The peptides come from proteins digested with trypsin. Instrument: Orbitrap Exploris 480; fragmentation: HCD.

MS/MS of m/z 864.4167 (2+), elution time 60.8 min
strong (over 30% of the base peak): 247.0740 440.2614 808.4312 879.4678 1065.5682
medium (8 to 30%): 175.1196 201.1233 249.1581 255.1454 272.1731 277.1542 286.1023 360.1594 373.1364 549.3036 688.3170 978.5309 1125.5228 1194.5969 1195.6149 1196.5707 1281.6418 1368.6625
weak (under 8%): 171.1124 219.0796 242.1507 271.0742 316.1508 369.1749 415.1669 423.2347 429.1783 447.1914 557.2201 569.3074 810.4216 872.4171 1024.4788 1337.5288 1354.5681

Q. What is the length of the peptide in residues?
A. 17 residues.

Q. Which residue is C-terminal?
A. Arginine, R.

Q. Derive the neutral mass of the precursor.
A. The neutral mass is 1726.819 Da, from (m/z − 1.00728) × 2.

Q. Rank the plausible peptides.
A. MDISSESVAPAAEPAPR [99%]

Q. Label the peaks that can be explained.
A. int VA = 171.1124, y1+ = 175.1196, int IS = 201.1233, a2+ = 219.0796, b2+ = 247.0740, y2-NH3+ = 255.1454, y2+ = 272.1731, int DIS = 316.1508, b3+ = 360.1594, int PAAE = 369.1749, y4-NH3+ = 423.2347, b4-H2O+ = 429.1783, y4+ = 440.2614, b4+ = 447.1914, y5+ = 569.3074, y8+ = 808.4312, y9+ = 879.4678, y10+ = 978.5309, y11+ = 1065.5682, y12+ = 1194.5969, y13+ = 1281.6418, y14+ = 1368.6625

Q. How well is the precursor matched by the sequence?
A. The error is -0.4 ppm relative to the theoretical m/z of 864.4171.